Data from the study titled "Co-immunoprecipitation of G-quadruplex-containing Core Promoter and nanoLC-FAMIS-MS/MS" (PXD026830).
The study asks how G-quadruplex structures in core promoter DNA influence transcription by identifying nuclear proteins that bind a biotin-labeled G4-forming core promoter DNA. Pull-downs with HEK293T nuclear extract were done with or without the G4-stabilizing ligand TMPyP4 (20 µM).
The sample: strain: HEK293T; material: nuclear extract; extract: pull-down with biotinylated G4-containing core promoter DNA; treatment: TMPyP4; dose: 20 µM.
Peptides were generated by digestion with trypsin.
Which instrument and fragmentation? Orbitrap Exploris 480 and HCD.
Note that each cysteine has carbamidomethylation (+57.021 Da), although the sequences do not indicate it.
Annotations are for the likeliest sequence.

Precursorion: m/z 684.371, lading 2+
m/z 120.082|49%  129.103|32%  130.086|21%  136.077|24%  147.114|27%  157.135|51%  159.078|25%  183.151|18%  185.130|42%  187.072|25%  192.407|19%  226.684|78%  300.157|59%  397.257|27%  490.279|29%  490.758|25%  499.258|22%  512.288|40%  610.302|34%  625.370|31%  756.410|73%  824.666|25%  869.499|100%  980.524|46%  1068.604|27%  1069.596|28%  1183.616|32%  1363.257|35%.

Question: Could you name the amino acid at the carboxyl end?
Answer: Lysine (K).

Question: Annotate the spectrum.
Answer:
- y1 +K, 147.114
- y3 +HL, 397.257
- y4 +D, 512.288
- y5 +L, 625.370
- y6 +M, 756.410
- y7 +L, 869.499
- y9 +AQ, 1068.604
- y10 +D, 1183.616
- b2 +LA, 185.130
- b3 +D, 300.157
- b5 +AQ, 499.258
- y1-H2O, 129.103
- y1-NH3, 130.086
- y8-NH3, 980.524
- y8-H2O 2+, 490.279
- a2, 157.135
- int AD-CO, 159.078
- int AD, 187.072

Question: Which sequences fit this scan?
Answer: LADAQLMLDHLK - 0.99

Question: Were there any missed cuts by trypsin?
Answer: None were missed.

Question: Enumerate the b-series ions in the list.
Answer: b2, b3 and b5.

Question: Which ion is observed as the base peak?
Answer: Identity of m/z 869.499: y7 - the last 7 residues (LMLDHLK), charge 1+.

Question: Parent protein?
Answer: Unconventional myosin-XVIIIa (MYO18A, Q92614), residues 1665 to 1676.